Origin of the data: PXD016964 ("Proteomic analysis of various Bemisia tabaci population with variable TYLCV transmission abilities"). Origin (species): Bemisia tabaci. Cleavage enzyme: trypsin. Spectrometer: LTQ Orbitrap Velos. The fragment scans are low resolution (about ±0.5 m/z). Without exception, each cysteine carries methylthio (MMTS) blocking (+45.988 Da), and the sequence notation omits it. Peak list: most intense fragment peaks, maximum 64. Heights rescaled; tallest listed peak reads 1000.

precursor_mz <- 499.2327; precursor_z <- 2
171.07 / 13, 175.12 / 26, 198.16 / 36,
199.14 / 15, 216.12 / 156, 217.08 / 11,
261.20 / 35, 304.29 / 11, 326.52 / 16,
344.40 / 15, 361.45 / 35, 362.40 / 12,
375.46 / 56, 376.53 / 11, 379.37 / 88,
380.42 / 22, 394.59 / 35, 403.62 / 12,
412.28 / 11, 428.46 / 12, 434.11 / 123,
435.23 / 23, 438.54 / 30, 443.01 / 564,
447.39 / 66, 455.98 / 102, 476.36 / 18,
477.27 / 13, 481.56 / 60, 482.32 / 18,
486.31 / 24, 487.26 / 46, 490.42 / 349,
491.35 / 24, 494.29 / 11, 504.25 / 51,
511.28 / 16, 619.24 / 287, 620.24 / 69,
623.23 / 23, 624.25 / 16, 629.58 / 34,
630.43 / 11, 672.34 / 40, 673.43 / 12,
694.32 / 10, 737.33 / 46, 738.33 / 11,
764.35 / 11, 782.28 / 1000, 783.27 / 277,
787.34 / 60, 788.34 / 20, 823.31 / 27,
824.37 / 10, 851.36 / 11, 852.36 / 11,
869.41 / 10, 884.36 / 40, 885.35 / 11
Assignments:
y1 175.12
y4 504.25
y5 619.24
y6 782.28
y7²⁺ 455.98
b2 216.12
b3 379.37
b5 623.23
b7 823.31
y4-H2O 486.31
y4-NH3 487.26
b2-H2O 198.16
parent-H2O²⁺ 490.42
b3 isotope 380.42
y5 isotope 620.24
y6 isotope 783.27
b7 isotope 824.37
Candidate sequences: {"SKYDEAER": "confident"}
Molecular formula: C41H64N12O17
Monoisotopic mass: 996.4512 Da
Protein match: Elongation factor 1 beta central acidic region eukaryote domain-containing protein (BEMITA_LOCUS4013, A0A9P0A635)
Protein positions: 16-23
Protein's organism: Bemisia tabaci
Residues the ladder does not order: A6-E7